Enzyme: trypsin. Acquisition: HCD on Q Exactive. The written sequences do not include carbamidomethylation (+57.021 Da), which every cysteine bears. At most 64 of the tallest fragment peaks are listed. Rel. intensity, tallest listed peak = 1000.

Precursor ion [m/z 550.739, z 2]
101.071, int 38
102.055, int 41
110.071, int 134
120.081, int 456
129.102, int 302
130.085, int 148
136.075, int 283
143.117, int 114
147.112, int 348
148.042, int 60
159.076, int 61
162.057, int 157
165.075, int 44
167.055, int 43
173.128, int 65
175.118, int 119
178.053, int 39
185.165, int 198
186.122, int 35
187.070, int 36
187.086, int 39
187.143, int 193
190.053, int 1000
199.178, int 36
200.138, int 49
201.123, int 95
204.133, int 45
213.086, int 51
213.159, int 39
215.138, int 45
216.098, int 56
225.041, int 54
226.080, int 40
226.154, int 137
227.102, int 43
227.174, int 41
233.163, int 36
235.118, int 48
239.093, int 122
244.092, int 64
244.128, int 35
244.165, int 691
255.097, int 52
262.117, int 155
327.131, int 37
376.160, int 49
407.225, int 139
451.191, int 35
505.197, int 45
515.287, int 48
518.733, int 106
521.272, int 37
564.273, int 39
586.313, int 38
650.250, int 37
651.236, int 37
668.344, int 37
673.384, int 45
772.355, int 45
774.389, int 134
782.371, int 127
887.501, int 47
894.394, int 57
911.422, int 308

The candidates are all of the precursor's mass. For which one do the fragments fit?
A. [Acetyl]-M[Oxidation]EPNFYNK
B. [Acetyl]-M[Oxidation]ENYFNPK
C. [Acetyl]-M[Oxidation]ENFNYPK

C
The b and y ion matches total 4 for A, 6 for B and 8 for C.

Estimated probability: 99%
Interpreted peaks:
* 147.112 = y1+
* 244.165 = y2+
* 407.225 = y3+
* 521.272 = y4+
* 668.344 = y5+
* 782.371 = y6+
* 911.422 = y7+
* 190.053 = b1+
* 129.102 = y1-H2O+
* 130.085 = y1-NH3+
* 226.154 = y2-H2O+
* 894.394 = y7-NH3+
* 255.097 = b2-CH4SO+
* 162.057 = a1+
* 216.098 = int. EN-CO
* 226.080 = int. EN-H2O
* 244.092 = int. EN
* 262.117 = int. NF
* 376.160 = int. NFN
* 102.055 = immonium E
* 120.081 = immonium F
* 136.075 = immonium Y